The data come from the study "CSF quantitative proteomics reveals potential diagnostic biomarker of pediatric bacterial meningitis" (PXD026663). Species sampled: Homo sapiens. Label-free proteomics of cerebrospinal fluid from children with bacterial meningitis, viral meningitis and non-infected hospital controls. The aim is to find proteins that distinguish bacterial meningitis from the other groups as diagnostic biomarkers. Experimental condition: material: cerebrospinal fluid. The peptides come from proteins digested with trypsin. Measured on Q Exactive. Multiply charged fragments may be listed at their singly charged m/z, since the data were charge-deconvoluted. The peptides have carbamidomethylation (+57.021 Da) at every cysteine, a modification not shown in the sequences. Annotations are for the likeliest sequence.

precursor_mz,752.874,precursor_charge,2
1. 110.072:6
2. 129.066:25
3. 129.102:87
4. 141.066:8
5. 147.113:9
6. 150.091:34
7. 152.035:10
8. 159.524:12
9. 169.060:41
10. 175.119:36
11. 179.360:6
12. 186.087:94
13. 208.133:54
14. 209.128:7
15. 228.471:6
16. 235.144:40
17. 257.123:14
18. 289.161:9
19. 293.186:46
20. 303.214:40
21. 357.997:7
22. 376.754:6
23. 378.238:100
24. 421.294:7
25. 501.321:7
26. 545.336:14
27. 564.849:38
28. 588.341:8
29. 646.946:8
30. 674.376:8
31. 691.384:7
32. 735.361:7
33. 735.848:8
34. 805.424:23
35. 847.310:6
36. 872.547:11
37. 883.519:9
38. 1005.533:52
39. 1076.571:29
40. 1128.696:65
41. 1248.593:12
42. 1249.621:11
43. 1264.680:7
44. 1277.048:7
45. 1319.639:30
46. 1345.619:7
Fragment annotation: 175.119 [y1 +R] | 303.214 [y2 +K] | 545.336 [y4 +LE] | 674.376 [y5 +E] | 805.424 [y6 +M] | 1005.533 [y8 +SL] | 1076.571 [y9 +A] | 1319.639 [y12 +AGD] | 186.087 [b2 +GQ] | 257.123 [b3 +A] | 169.060 [b2-NH3]
Interpretation: GQAGDASLMELEKR
Confidence: high, 99%
Other candidates: -
Modifications: none
Molecular formula: C61H105N19O23S
Calculated mass: 1503.7351 Da
Backbone bonds with an ion: 9 of 13
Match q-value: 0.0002
Precursor neutral mass: 1503.733 Da